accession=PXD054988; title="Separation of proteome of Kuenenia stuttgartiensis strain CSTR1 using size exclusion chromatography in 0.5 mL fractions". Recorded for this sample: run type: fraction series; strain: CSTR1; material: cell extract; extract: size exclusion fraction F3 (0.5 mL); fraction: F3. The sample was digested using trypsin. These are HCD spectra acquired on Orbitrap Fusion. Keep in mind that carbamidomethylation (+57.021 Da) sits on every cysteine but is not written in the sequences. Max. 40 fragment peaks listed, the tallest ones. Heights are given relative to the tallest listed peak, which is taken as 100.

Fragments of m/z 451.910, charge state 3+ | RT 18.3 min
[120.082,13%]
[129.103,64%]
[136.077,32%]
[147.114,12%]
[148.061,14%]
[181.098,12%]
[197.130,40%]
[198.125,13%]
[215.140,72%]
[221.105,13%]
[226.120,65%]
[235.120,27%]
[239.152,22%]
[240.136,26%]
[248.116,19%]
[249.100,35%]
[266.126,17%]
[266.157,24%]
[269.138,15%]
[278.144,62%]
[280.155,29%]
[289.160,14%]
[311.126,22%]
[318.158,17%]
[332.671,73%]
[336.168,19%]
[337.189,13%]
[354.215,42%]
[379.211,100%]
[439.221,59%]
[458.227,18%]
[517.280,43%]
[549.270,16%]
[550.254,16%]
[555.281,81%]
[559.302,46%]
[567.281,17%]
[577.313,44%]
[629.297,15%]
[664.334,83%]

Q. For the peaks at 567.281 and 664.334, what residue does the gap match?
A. A gap of 97.053 fits proline (P), residue mass 97.053.

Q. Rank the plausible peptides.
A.
1. IQHPTLPQKYE, probability 0.99

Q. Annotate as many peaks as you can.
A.
b3+	379.21
y5+	664.33
y5++	332.67
internal TL	215.14
internal PQ	226.12
y3+	439.22
b5-H2O+	559.30
b5+	577.31
internal PQKY	517.28
internal PQK	354.22
internal TL-H2O	197.13
imm Y	136.08
b5-H2O++	280.16
internal HP	235.12
y2+	311.13
internal HPT	336.17
y4+	567.28
internal HPT-H2O	318.16
internal QH	266.13
y4-NH3+	550.25
y4-H2O+	549.27
b5++	289.16
y1+	148.06
b6-NH3++	337.19
internal PQ-CO	198.13